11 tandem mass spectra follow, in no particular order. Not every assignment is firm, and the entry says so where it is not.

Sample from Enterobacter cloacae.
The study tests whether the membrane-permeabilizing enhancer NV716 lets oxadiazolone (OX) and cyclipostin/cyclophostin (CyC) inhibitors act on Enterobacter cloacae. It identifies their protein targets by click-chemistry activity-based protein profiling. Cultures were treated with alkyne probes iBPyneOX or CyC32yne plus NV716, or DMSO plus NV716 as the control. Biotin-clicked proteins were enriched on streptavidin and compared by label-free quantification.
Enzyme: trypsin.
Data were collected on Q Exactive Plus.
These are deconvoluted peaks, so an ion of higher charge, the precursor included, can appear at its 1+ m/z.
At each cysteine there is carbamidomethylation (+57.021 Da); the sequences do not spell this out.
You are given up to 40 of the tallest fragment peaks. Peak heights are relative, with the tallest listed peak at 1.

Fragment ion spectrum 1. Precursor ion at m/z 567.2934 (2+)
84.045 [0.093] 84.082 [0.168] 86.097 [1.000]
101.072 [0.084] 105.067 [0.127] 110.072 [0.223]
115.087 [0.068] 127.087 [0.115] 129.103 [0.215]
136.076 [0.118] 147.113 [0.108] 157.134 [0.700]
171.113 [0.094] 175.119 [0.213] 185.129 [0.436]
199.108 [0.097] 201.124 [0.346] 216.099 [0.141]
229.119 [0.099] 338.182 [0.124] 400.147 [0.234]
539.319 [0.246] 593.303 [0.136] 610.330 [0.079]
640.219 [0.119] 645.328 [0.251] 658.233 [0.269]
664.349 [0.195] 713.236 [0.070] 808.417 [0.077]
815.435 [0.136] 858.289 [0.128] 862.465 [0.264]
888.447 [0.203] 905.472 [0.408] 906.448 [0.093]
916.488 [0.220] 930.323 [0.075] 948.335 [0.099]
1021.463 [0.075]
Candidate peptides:
#1 DLPTSGSASK[Carbamyl]K - 35%
Assignments:
84.045 [0.093] [?] 84.082 [0.168] [imm K-NH3] 86.097 [1.000] [imm L/I]
101.072 [0.084] [?] 105.067 [0.127] [?] 110.072 [0.223] [?]
115.087 [0.068] [?] 127.087 [0.115] [?] 129.103 [0.215] [y1-H2O]
136.076 [0.118] [?] 147.113 [0.108] [y1] 157.134 [0.700] [?]
171.113 [0.094] [?] 175.119 [0.213] [?] 185.129 [0.436] [?]
199.108 [0.097] [?] 201.124 [0.346] [a2] 216.099 [0.141] [int GSA]
229.119 [0.099] [b2] 338.182 [0.124] [?] 400.147 [0.234] [?]
539.319 [0.246] [?] 593.303 [0.136] [?] 610.330 [0.079] [?]
640.219 [0.119] [?] 645.328 [0.251] [?] 658.233 [0.269] [?]
664.349 [0.195] [?] 713.236 [0.070] [?] 808.417 [0.077] [y8]
815.435 [0.136] [?] 858.289 [0.128] [?] 862.465 [0.264] [?]
888.447 [0.203] [y9-NH3] 905.472 [0.408] [y9] 906.448 [0.093] [?]
916.488 [0.220] [?] 930.323 [0.075] [?] 948.335 [0.099] [?]
1021.463 [0.075] [?]

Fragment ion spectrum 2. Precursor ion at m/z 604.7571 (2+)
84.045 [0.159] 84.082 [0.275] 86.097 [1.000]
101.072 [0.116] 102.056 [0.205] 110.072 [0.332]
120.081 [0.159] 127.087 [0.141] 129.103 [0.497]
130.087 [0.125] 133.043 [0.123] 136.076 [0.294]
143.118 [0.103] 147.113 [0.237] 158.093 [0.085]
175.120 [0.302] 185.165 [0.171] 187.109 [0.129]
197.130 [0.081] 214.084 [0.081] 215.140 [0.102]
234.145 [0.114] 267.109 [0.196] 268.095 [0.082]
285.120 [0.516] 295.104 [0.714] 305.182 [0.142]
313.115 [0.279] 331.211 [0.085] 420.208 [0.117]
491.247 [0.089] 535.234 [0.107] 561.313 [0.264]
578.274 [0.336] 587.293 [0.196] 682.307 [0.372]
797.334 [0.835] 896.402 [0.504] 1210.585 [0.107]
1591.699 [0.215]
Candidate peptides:
#1 AD[Dehydrated]GSVDFDDASK - 55%
#2 ADGS[Dehydrated]VDFDDASK - 30%
These differ only in where the modification sits.
Assignments (top candidate):
84.045 [0.159] [?] 84.082 [0.275] [imm K-NH3] 86.097 [1.000] [?]
101.072 [0.116] [?] 102.056 [0.205] [?] 110.072 [0.332] [?]
120.081 [0.159] [imm F] 127.087 [0.141] [?] 129.103 [0.497] [y1-H2O]
130.087 [0.125] [y1-NH3] 133.043 [0.123] [?] 136.076 [0.294] [?]
143.118 [0.103] [?] 147.113 [0.237] [y1] 158.093 [0.085] [?]
175.120 [0.302] [?] 185.165 [0.171] [?] 187.109 [0.129] [?]
197.130 [0.081] [?] 214.084 [0.081] [?] 215.140 [0.102] [?]
234.145 [0.114] [y2] 267.109 [0.196] [?] 268.095 [0.082] [?]
285.120 [0.516] [a4] 295.104 [0.714] [b4-H2O] 305.182 [0.142] [y3]
313.115 [0.279] [b4] 331.211 [0.085] [?] 420.208 [0.117] [y4]
491.247 [0.089] [?] 535.234 [0.107] [y5] 561.313 [0.264] [?]
578.274 [0.336] [?] 587.293 [0.196] [?] 682.307 [0.372] [y6]
797.334 [0.835] [y7] 896.402 [0.504] [y8] 1210.585 [0.107] [?]
1591.699 [0.215] [?]

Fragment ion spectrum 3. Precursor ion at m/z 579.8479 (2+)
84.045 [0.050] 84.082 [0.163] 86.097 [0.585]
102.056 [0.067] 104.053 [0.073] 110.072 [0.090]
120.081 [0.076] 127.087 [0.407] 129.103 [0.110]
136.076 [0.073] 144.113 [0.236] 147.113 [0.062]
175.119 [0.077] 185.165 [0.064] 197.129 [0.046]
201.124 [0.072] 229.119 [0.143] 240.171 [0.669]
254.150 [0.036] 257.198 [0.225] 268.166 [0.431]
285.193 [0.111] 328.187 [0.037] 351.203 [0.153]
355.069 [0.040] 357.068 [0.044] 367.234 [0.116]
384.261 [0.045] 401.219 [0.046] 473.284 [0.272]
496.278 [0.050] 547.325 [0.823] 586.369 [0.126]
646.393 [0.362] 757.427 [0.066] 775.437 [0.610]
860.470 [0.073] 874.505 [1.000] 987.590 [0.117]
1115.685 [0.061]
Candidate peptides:
#1 K[Carbamyl]LVEVPVGFK - 85%
Assignments:
84.045 [0.050] [imm E-H2O] 84.082 [0.163] [imm K-NH3] 86.097 [0.585] [imm L/I]
102.056 [0.067] [imm E] 104.053 [0.073] [?] 110.072 [0.090] [?]
120.081 [0.076] [imm F] 127.087 [0.407] [?] 129.103 [0.110] [y1-H2O]
136.076 [0.073] [?] 144.113 [0.236] [a1] 147.113 [0.062] [y1]
175.119 [0.077] [?] 185.165 [0.064] [?] 197.129 [0.046] [int VP]
201.124 [0.072] [int VE-CO] 229.119 [0.143] [int VE] 240.171 [0.669] [?]
254.150 [0.036] [int PVG] 257.198 [0.225] [a2] 268.166 [0.431] [b2-NH3]
285.193 [0.111] [b2] 328.187 [0.037] [int VEV] 351.203 [0.153] [y3]
355.069 [0.040] [?] 357.068 [0.044] [?] 367.234 [0.116] [b3-NH3]
384.261 [0.045] [b3] 401.219 [0.046] [int PVGF] 473.284 [0.272] [?]
496.278 [0.050] [b4-NH3] 547.325 [0.823] [y5] 586.369 [0.126] [?]
646.393 [0.362] [y6] 757.427 [0.066] [y7-H2O] 775.437 [0.610] [y7]
860.470 [0.073] [?] 874.505 [1.000] [y8] 987.590 [0.117] [y9]
1115.685 [0.061] [?]

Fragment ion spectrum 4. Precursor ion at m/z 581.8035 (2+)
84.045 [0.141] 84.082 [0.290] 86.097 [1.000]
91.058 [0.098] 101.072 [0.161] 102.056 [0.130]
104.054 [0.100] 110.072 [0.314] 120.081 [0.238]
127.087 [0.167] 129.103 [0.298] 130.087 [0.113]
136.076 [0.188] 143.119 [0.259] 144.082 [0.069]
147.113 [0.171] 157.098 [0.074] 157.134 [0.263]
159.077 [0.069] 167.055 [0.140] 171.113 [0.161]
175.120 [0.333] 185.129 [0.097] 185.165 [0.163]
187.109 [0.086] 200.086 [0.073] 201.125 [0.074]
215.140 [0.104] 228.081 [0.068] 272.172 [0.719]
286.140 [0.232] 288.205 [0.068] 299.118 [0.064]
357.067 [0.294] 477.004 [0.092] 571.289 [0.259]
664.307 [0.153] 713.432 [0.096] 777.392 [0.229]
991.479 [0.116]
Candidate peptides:
#1 GIDVLMDDRK picked at isotope +1 - 99%
Assignments:
84.045 [0.141] [?] 84.082 [0.290] [imm K-NH3] 86.097 [1.000] [imm L/I]
91.058 [0.098] [?] 101.072 [0.161] [?] 102.056 [0.130] [?]
104.054 [0.100] [imm M] 110.072 [0.314] [?] 120.081 [0.238] [?]
127.087 [0.167] [?] 129.103 [0.298] [y1-H2O] 130.087 [0.113] [y1-NH3]
136.076 [0.188] [?] 143.119 [0.259] [a2] 144.082 [0.069] [?]
147.113 [0.171] [y1] 157.098 [0.074] [?] 157.134 [0.263] [?]
159.077 [0.069] [?] 167.055 [0.140] [?] 171.113 [0.161] [b2]
175.120 [0.333] [?] 185.129 [0.097] [?] 185.165 [0.163] [?]
187.109 [0.086] [?] 200.086 [0.073] [?] 201.125 [0.074] [?]
215.140 [0.104] [?] 228.081 [0.068] [?] 272.172 [0.719] [?]
286.140 [0.232] [b3] 288.205 [0.068] [?] 299.118 [0.064] [?]
357.067 [0.294] [?] 477.004 [0.092] [?] 571.289 [0.259] [?]
664.307 [0.153] [y5] 713.432 [0.096] [?] 777.392 [0.229] [y6]
991.479 [0.116] [y8]

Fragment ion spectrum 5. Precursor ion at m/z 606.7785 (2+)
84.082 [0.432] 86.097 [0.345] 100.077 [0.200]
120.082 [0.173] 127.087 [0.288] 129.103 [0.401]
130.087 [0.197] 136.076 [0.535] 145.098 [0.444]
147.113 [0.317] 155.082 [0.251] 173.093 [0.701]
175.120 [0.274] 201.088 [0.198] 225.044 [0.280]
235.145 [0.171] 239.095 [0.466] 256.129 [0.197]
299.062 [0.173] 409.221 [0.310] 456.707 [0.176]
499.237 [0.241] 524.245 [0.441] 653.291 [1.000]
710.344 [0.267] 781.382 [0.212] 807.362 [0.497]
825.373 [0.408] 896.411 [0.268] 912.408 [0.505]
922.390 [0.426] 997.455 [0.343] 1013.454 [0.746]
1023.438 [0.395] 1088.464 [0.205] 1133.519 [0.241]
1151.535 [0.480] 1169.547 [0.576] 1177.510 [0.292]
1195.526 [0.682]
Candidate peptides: no peptide assigned

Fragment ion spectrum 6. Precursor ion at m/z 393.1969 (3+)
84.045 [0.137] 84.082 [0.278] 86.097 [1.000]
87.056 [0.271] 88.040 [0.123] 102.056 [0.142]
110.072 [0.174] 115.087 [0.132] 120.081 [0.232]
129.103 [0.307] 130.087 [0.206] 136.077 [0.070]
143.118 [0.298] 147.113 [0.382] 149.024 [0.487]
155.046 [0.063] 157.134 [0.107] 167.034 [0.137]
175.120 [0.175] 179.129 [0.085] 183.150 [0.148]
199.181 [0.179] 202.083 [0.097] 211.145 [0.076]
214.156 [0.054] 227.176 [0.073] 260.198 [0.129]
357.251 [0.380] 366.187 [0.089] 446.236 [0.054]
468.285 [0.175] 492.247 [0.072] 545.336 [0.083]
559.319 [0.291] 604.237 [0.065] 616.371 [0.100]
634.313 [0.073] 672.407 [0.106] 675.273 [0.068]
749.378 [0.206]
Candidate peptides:
#1 NSNLPAAEPLK and an aluminium ion in place of three protons (+23.958 Da), position not fixed by the fragments - 90%
Assignments:
84.045 [0.137] [?] 84.082 [0.278] [imm K-NH3] 86.097 [1.000] [imm L/I]
87.056 [0.271] [a1] 88.040 [0.123] [?] 102.056 [0.142] [?]
110.072 [0.174] [?] 115.087 [0.132] [?] 120.081 [0.232] [?]
129.103 [0.307] [y1-H2O] 130.087 [0.206] [y1-NH3] 136.077 [0.070] [?]
143.118 [0.298] [?] 147.113 [0.382] [y1] 149.024 [0.487] [?]
155.046 [0.063] [?] 157.134 [0.107] [?] 167.034 [0.137] [?]
175.120 [0.175] [?] 179.129 [0.085] [y3^2] 183.150 [0.148] [int LP-CO]
199.181 [0.179] [?] 202.083 [0.097] [b2] 211.145 [0.076] [int LP]
214.156 [0.054] [?] 227.176 [0.073] [?] 260.198 [0.129] [y2]
357.251 [0.380] [y3] 366.187 [0.089] [y7-H2O^2] 446.236 [0.054] [?]
468.285 [0.175] [?] 492.247 [0.072] [?] 545.336 [0.083] [?]
559.319 [0.291] [?] 604.237 [0.065] [?] 616.371 [0.100] [?]
634.313 [0.073] [y6-H2O] 672.407 [0.106] [?] 675.273 [0.068] [?]
749.378 [0.206] [y7]

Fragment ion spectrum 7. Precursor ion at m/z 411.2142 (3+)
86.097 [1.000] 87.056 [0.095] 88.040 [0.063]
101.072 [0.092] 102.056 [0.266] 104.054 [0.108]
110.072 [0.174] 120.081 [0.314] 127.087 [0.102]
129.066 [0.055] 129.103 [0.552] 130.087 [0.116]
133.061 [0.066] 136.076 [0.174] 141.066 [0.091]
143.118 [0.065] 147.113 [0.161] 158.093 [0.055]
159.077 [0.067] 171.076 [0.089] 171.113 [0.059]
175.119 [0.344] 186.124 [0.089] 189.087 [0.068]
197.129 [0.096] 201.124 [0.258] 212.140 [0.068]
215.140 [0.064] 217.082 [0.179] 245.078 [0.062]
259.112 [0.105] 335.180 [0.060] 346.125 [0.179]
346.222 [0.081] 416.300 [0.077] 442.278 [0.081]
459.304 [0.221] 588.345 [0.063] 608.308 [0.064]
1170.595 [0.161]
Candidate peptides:
#1 TDELNAELK[Carbamyl]R - 90%
Assignments:
86.097 [1.000] [imm L/I] 87.056 [0.095] [imm N] 88.040 [0.063] [imm D]
101.072 [0.092] [?] 102.056 [0.266] [imm E] 104.054 [0.108] [?]
110.072 [0.174] [?] 120.081 [0.314] [?] 127.087 [0.102] [?]
129.066 [0.055] [?] 129.103 [0.552] [?] 130.087 [0.116] [?]
133.061 [0.066] [?] 136.076 [0.174] [?] 141.066 [0.091] [?]
143.118 [0.065] [?] 147.113 [0.161] [?] 158.093 [0.055] [y1-NH3]
159.077 [0.067] [?] 171.076 [0.089] [?] 171.113 [0.059] [?]
175.119 [0.344] [y1] 186.124 [0.089] [?] 189.087 [0.068] [a2]
197.129 [0.096] [?] 201.124 [0.258] [?] 212.140 [0.068] [?]
215.140 [0.064] [?] 217.082 [0.179] [b2] 245.078 [0.062] [?]
259.112 [0.105] [?] 335.180 [0.060] [?] 346.125 [0.179] [b3]
346.222 [0.081] [y2] 416.300 [0.077] [?] 442.278 [0.081] [y3-NH3]
459.304 [0.221] [y3] 588.345 [0.063] [y4] 608.308 [0.064] [?]
1170.595 [0.161] [?]

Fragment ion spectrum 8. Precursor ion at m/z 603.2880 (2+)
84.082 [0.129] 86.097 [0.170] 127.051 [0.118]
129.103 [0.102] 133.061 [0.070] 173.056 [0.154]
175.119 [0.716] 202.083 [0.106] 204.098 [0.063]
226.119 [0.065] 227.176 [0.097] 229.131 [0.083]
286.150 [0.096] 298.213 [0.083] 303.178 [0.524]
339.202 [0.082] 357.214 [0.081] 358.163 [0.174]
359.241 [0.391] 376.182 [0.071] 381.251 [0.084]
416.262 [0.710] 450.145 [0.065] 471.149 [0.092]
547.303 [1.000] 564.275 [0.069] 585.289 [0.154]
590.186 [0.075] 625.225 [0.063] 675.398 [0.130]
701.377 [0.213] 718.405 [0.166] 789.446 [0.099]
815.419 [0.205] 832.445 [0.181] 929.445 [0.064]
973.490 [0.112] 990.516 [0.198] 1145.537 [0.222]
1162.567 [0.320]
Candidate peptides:
#1 GDSNNK[Carbamyl]MLQR - 90%
Assignments:
84.082 [0.129] [?] 86.097 [0.170] [imm L/I] 127.051 [0.118] [?]
129.103 [0.102] [?] 133.061 [0.070] [?] 173.056 [0.154] [b2]
175.119 [0.716] [y1] 202.083 [0.106] [int SN] 204.098 [0.063] [?]
226.119 [0.065] [?] 227.176 [0.097] [?] 229.131 [0.083] [?]
286.150 [0.096] [y2-NH3] 298.213 [0.083] [?] 303.178 [0.524] [y2]
339.202 [0.082] [?] 357.214 [0.081] [?] 358.163 [0.174] [?]
359.241 [0.391] [?] 376.182 [0.071] [?] 381.251 [0.084] [?]
416.262 [0.710] [y3] 450.145 [0.065] [?] 471.149 [0.092] [b5-NH3]
547.303 [1.000] [y4] 564.275 [0.069] [?] 585.289 [0.154] [?]
590.186 [0.075] [?] 625.225 [0.063] [?] 675.398 [0.130] [?]
701.377 [0.213] [y5-NH3] 718.405 [0.166] [y5] 789.446 [0.099] [?]
815.419 [0.205] [y6-NH3] 832.445 [0.181] [y6] 929.445 [0.064] [?]
973.490 [0.112] [?] 990.516 [0.198] [?] 1145.537 [0.222] [?]
1162.567 [0.320] [?]

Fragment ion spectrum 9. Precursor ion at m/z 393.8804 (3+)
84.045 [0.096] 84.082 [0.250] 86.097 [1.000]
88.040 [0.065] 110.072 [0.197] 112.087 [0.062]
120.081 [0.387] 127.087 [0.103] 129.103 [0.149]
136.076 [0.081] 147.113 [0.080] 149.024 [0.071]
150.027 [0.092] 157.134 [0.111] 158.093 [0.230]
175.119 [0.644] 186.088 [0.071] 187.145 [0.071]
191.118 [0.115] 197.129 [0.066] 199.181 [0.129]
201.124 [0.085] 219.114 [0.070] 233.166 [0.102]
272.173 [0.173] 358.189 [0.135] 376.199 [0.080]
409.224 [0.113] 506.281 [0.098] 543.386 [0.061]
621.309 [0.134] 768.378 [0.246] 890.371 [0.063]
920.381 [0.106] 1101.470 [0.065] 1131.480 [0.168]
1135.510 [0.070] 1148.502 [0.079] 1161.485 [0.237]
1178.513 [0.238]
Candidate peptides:
#1 NAIIFS[Formyl]PHPR - 90%
Assignments:
84.045 [0.096] [?] 84.082 [0.250] [?] 86.097 [1.000] [imm L/I]
88.040 [0.065] [?] 110.072 [0.197] [imm H] 112.087 [0.062] [imm R-NH3]
120.081 [0.387] [imm F] 127.087 [0.103] [?] 129.103 [0.149] [?]
136.076 [0.081] [?] 147.113 [0.080] [?] 149.024 [0.071] [?]
150.027 [0.092] [?] 157.134 [0.111] [?] 158.093 [0.230] [a2]
175.119 [0.644] [y1] 186.088 [0.071] [b2] 187.145 [0.071] [?]
191.118 [0.115] [?] 197.129 [0.066] [?] 199.181 [0.129] [?]
201.124 [0.085] [?] 219.114 [0.070] [?] 233.166 [0.102] [?]
272.173 [0.173] [y2] 358.189 [0.135] [?] 376.199 [0.080] [?]
409.224 [0.113] [y3] 506.281 [0.098] [y4] 543.386 [0.061] [?]
621.309 [0.134] [y5] 768.378 [0.246] [y6] 890.371 [0.063] [?]
920.381 [0.106] [?] 1101.470 [0.065] [?] 1131.480 [0.168] [?]
1135.510 [0.070] [?] 1148.502 [0.079] [?] 1161.485 [0.237] [?]
1178.513 [0.238] [?]

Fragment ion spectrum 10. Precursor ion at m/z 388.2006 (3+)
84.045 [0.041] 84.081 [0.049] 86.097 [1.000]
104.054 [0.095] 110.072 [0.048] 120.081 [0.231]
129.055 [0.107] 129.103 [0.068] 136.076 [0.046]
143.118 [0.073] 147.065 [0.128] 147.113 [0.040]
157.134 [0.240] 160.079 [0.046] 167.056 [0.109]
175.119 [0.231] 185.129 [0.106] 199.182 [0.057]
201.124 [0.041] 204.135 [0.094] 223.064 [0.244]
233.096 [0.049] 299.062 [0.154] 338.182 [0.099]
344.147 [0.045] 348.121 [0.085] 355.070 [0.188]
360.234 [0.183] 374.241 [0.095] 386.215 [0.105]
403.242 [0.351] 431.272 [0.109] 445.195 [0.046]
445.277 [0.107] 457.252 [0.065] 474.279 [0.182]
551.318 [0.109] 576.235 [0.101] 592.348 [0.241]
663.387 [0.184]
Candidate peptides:
#1 MTDLDLAGK[Carbamyl]R - 90%
Assignments:
84.045 [0.041] [?] 84.081 [0.049] [?] 86.097 [1.000] [imm L/I]
104.054 [0.095] [imm M] 110.072 [0.048] [?] 120.081 [0.231] [?]
129.055 [0.107] [?] 129.103 [0.068] [?] 136.076 [0.046] [?]
143.118 [0.073] [?] 147.065 [0.128] [?] 147.113 [0.040] [?]
157.134 [0.240] [int LA-CO] 160.079 [0.046] [?] 167.056 [0.109] [?]
175.119 [0.231] [y1] 185.129 [0.106] [int LA] 199.182 [0.057] [?]
201.124 [0.041] [?] 204.135 [0.094] [?] 223.064 [0.244] [?]
233.096 [0.049] [b2] 299.062 [0.154] [?] 338.182 [0.099] [?]
344.147 [0.045] [int DLD] 348.121 [0.085] [b3] 355.070 [0.188] [?]
360.234 [0.183] [?] 374.241 [0.095] [?] 386.215 [0.105] [y3-NH3]
403.242 [0.351] [y3] 431.272 [0.109] [?] 445.195 [0.046] [int TDLD]
445.277 [0.107] [?] 457.252 [0.065] [y4-NH3] 474.279 [0.182] [y4]
551.318 [0.109] [?] 576.235 [0.101] [b5] 592.348 [0.241] [?]
663.387 [0.184] [?]

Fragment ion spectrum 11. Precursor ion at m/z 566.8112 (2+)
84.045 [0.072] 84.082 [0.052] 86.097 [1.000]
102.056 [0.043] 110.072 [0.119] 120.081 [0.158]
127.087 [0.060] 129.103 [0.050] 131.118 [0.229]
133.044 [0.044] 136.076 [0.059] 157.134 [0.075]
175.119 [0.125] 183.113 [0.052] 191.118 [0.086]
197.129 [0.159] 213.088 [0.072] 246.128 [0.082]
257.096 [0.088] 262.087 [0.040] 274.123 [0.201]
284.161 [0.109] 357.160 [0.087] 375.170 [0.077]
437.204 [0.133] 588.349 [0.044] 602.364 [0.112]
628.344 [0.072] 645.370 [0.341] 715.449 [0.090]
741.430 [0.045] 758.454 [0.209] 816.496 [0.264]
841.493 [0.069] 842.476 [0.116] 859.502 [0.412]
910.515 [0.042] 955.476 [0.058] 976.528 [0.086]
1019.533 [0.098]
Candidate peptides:
#1 ICTLGEK[Carbamyl]LR - 85%
Assignments:
84.045 [0.072] [imm E-H2O] 84.082 [0.052] [?] 86.097 [1.000] [imm L/I]
102.056 [0.043] [imm E] 110.072 [0.119] [?] 120.081 [0.158] [?]
127.087 [0.060] [?] 129.103 [0.050] [?] 131.118 [0.229] [?]
133.044 [0.044] [imm C(cam)] 136.076 [0.059] [?] 157.134 [0.075] [?]
175.119 [0.125] [y1] 183.113 [0.052] [?] 191.118 [0.086] [?]
197.129 [0.159] [?] 213.088 [0.072] [?] 246.128 [0.082] [a2]
257.096 [0.088] [?] 262.087 [0.040] [int CT] 274.123 [0.201] [b2]
284.161 [0.109] [?] 357.160 [0.087] [b3-H2O] 375.170 [0.077] [b3]
437.204 [0.133] [?] 588.349 [0.044] [y4] 602.364 [0.112] [?]
628.344 [0.072] [y5-NH3] 645.370 [0.341] [y5] 715.449 [0.090] [?]
741.430 [0.045] [y6-NH3] 758.454 [0.209] [y6] 816.496 [0.264] [?]
841.493 [0.069] [y7-H2O] 842.476 [0.116] [y7-NH3] 859.502 [0.412] [y7]
910.515 [0.042] [?] 955.476 [0.058] [?] 976.528 [0.086] [?]
1019.533 [0.098] [y8]